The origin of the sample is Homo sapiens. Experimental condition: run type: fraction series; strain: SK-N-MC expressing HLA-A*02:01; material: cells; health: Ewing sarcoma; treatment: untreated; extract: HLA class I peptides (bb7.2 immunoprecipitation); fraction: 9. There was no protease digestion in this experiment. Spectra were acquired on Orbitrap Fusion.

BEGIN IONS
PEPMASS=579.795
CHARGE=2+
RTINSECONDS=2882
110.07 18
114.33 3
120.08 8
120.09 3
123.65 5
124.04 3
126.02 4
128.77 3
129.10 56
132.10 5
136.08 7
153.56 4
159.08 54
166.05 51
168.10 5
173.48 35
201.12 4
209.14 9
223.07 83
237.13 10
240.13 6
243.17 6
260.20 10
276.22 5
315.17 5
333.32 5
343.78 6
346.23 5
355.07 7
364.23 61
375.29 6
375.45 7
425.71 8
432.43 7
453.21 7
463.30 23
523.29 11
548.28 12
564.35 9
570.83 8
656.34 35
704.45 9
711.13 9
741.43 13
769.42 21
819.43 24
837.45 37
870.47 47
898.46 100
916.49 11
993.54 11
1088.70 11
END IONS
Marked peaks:
110.07,imm(H)
159.08,y2-64
166.05,y1
223.07,y2
315.17,y4-64
346.23,b3-18
364.23,b3
453.21,int. HVTD
463.30,b4
564.35,b5
819.43,b8-18
837.45,b8
993.54,b10
Putative IDs:
#1 LLHVTDTGVGM[Oxidation] 99%
Mods: oxidation on M11; Calculated monoisotopic mass: 1157.5751 Da; Bond coverage: 6 of 10; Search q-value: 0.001; Protein match: Endoplasmin (HSP90B1, P14625); Residues: 144-154